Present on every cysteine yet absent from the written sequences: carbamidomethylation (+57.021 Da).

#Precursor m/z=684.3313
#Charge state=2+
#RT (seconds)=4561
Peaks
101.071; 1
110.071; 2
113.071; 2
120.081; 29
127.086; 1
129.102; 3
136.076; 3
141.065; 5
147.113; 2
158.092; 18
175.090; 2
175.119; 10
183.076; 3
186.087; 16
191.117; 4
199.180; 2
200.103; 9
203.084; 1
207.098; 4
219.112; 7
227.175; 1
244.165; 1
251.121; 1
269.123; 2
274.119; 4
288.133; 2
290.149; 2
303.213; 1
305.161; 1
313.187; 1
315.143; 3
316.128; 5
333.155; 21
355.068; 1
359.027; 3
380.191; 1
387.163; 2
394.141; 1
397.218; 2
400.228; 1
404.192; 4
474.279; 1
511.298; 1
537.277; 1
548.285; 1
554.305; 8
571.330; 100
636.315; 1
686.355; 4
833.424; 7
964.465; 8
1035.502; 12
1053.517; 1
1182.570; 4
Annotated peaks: y1+ (175.119), y2+ (303.213), y4+ (474.279), y5+ (571.330), y6+ (686.355), y7+ (833.424), y8+ (964.465), y9+ (1035.502), y10+ (1182.570), b2+ (186.087), b3+ (333.155), b4+ (404.192), y3-NH3+ (400.228), y5-NH3+ (554.305), b3-H2O+ (315.143), b3-NH3+ (316.128), b4-NH3+ (387.163), a2+ (158.092), a3+ (305.161), int. AM-CO (175.090), int. AF-CO (191.117), int. AM (203.084), int. AF (219.112), int. PGN (269.123), int. AFA (290.149), int. MFD (394.141), int. PGNK (397.218), immonium F (120.081)
Call: NAFAMFDPGNKR (99%)
Formula: C60H90N18O17S | Precursor error: +2.1 ppm | Explained intensity: 83% | Bond coverage: 9 of 11 | Taxon: Schistosoma mansoni | Measured neutral mass: 1366.648 Da

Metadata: The sample under study is from Schistosoma mansoni. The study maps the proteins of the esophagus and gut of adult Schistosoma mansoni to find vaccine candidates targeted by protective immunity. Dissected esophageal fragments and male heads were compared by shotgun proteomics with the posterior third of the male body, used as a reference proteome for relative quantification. Sample conditions: material: male posterior third (back end); time: adult, 45 days after mouse infection; sex: male. Digested with trypsin.